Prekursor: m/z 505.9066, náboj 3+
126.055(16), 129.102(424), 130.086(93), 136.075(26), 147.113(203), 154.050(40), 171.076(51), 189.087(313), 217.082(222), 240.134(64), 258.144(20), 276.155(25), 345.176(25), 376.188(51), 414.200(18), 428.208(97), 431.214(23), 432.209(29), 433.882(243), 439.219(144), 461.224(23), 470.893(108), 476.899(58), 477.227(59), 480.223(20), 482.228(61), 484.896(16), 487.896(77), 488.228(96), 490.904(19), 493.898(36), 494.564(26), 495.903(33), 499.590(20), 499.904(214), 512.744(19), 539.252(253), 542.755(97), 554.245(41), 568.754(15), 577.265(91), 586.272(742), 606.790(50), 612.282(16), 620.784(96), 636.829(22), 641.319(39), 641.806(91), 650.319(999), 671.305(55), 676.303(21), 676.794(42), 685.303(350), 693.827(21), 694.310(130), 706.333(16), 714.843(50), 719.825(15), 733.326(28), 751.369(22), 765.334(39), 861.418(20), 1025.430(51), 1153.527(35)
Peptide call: SEKSYRPNDYEK, probability 99%
Modifications: none
Formula: C65H98N18O24
Calculated mass: 1514.7001 Da
Precursor mass error: -1.4 ppm
Order taken from the database: P7-N8
Ions assigned: 129.102 (y1-H2O), 130.086 (y1-NH3), 136.075 (Imm-Y), 147.113 (y1), 189.087 (a2), 217.082 (b2), 258.144 (y2-H2O), 276.155 (y2), 345.176 (b3), 376.188 (b6++), 414.200 (b4-H2O), 432.209 (b4), 433.882 (y10+++), 439.219 (y3), 461.224 (y7++), 476.899 (y11+++), 499.904 (precursor-H2O+++), 539.252 (b9++), 542.755 (y8++), 554.245 (y4), 577.265 (b5-H2O), 586.272 (y9++), 620.784 (b10++), 641.319 (y10-H2O++), 641.806 (y10-NH3++), 650.319 (y10++), 676.303 (b11-H2O++), 676.794 (b11-NH3++), 685.303 (b11++), 706.333 (y11-NH3++), 714.843 (y11++), 751.369 (b6), 765.334 (y6), 1153.527 (y9-H2O)

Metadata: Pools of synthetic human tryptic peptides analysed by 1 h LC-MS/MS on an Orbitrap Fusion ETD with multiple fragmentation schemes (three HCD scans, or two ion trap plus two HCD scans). Sample details: run type: standard. Fragment ions were generated by HCD. The sample consists of synthetic peptides.